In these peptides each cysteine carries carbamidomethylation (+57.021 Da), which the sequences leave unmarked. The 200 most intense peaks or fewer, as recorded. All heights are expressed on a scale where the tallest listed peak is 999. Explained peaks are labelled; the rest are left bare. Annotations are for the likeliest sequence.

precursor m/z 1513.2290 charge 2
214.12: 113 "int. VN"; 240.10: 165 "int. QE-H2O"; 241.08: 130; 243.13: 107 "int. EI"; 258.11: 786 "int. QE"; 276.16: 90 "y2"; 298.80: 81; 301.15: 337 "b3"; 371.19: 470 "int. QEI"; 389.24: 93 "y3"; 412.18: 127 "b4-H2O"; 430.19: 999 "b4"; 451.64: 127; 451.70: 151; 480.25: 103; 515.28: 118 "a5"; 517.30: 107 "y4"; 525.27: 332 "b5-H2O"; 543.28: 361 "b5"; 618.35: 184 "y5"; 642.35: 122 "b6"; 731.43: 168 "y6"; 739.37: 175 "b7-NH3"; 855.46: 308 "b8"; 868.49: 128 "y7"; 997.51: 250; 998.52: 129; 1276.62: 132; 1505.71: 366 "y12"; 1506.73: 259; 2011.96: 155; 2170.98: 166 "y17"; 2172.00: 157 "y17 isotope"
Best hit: TAQEIVNVCYQTLTEYDEHLTQLEK
Estimated probability: 99%
Mods: only the fixed ones | Calculated monoisotopic mass: 3024.4386 Da | Backbone bonds with an ion: 12 of 24 | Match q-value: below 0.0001 | Protein's organism: Homo sapiens | Order not shown by the fragments: T1-Q3, N7-V8, C9-L13, T14-E18, E24-K25

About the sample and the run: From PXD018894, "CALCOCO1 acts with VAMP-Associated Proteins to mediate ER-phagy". This one is from Homo sapiens. Recorded for this sample: strain: Flp-In T-REx HEK293; material: cell lysate; genotype: stable expression of EGFP-CALCOCO1; treatment: bait: EGFP-CALCOCO1; extract: GFP immunoprecipitate. Digestion enzyme: trypsin. For these measurements the instrument was Q Exactive and fragmentation was done by HCD.